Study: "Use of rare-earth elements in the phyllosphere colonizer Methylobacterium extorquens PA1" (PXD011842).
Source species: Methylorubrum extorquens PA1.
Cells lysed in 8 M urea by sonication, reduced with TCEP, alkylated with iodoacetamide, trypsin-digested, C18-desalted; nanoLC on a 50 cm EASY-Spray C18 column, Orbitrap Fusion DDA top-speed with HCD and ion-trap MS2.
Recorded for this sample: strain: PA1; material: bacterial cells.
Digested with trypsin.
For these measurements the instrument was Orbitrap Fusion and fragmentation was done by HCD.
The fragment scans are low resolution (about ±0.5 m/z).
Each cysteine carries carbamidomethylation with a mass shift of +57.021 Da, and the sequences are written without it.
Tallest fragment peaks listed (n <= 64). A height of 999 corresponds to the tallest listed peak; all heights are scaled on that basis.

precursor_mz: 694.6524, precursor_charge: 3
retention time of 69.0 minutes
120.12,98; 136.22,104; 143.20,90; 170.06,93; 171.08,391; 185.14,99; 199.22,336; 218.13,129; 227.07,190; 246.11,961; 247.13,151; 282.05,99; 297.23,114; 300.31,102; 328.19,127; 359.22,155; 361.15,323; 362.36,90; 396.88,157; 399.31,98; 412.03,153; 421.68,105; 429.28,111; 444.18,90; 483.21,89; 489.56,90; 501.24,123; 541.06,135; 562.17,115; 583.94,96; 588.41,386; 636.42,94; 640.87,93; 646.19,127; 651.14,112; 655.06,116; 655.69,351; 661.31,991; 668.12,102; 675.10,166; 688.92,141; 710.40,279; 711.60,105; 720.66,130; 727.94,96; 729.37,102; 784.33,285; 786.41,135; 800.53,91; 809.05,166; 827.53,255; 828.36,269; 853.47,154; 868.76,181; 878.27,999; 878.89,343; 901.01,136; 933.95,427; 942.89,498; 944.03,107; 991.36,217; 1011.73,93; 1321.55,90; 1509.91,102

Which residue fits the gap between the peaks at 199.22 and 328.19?
The step is 128.97; glutamate (E) has residue mass 129.04 and matches it.

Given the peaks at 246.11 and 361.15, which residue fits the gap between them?
The two peaks differ by 115.04; this matches aspartate (D), residue mass 115.03.

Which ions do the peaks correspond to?
120.12 -> imm. F | 171.08 -> a2 | 199.22 -> b2 | 246.11 -> y2 | 328.19 -> b3 | 361.15 -> y3 | 421.68 -> y7(2+) | 429.28 -> b4 | 588.41 -> y10(2+) | 661.31 -> y17(3+) | 688.92 -> prec-H2O(3+) | 710.40 -> y12(2+) | 784.33 -> y13(2+) | 827.53 -> y14(2+) | 878.27 -> y15(2+) | 942.89 -> y16(2+) | 991.36 -> y17(2+)

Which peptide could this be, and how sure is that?
TPETSFEDFADRLPDDAR
P(correct): 99%
Could also be: none close

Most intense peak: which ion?
At m/z 878.27 the ion is y15(2+), which denotes the last 15 residues (TSFEDFADRLPDDAR), charge 2+.